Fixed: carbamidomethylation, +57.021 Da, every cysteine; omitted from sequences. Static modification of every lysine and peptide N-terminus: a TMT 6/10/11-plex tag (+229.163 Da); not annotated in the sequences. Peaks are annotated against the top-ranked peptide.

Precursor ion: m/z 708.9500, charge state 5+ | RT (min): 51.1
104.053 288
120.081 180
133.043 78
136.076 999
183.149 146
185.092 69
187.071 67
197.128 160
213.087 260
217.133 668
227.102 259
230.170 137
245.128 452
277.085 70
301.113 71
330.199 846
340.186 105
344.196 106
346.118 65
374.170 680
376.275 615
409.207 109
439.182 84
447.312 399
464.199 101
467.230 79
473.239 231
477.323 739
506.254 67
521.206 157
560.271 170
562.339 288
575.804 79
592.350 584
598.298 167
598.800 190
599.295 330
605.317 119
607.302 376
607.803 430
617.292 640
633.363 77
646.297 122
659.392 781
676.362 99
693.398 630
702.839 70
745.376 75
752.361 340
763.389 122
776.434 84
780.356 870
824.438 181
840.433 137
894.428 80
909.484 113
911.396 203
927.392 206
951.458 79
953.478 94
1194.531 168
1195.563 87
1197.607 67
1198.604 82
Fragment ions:
y1 +K: 376.275
y2 +A: 447.312
y3 +D: 562.339
y4 +P: 659.392
y4 2+: 330.199
y6 +SY: 909.484
b3 +EM(ox)V: 605.317
b5 +AS: 763.389
b6 +M: 894.428
b9 +GEN: 1194.531
b5-H2O: 745.376
internal GEN: 301.113
internal PEI: 340.186
internal CAN: 346.118
internal PDPE: 439.182
Imm-M: 104.053
Imm-F: 120.081
Imm-C(cam): 133.043
Imm-Y: 136.076
cleaved tag: 230.170
Ranked matches: {"EM(ox)VASMGENPIIFACANPDPEISYPDAK": "fairly confident, 90%"}
Molecular formula: C149[13C]8H244N34[15N]2O50S3; Precursor error: +3.0 ppm; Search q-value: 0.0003; Observed mass: 3539.714 Da; Residues the ladder does not order: E1-V3, A4-S5, G7-N9, P10-I22, S23-Y24

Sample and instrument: Taxonomy: Oceanidesulfovibrio marinus. Sample details: run type: fraction series; strain: CS1; material: cells. The digestion used trypsin. Acquisition details: instrument Q Exactive Plus, fragmentation HCD.